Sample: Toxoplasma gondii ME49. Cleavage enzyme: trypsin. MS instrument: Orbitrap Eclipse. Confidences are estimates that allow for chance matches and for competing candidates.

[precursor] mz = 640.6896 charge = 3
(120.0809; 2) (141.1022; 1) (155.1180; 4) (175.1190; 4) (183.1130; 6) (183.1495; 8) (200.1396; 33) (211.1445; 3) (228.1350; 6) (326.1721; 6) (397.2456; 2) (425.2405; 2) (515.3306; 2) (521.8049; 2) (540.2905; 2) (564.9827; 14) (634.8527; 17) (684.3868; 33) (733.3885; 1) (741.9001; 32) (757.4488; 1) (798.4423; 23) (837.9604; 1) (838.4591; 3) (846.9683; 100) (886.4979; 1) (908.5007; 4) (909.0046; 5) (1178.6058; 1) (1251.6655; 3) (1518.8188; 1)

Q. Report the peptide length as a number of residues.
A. 16 residues in total.

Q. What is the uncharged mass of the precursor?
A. The calculation (m/z − 1.00728) × 3 returns 1919.047 Da.

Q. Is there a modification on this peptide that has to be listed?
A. No reportable modification.

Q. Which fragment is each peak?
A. 175.1190 y1 +R, 515.3306 y4 +NLL, 886.4979 y7 +ELE, 521.8049 y8(2+) +R, 634.8527 y10(2+) +PE, 684.3868 y11(2+) +V, 741.9001 y12(2+) +D, 798.4423 y13(2+) +L, 846.9683 y14(2+) +P, 564.9827 y14(3+), 228.1350 b2 +NL, 1251.6655 y10-NH3, 733.3885 y12-NH3(2+), 837.9604 y14-H2O(2+), 838.4591 y14-NH3(2+), 200.1396 a2, 183.1495 int(LP-CO), 211.1445 int(LP), 326.1721 int(PLD), 425.2405 int(PLDV)

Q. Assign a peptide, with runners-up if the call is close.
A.
- NLPLDVPERELENLLR 0.99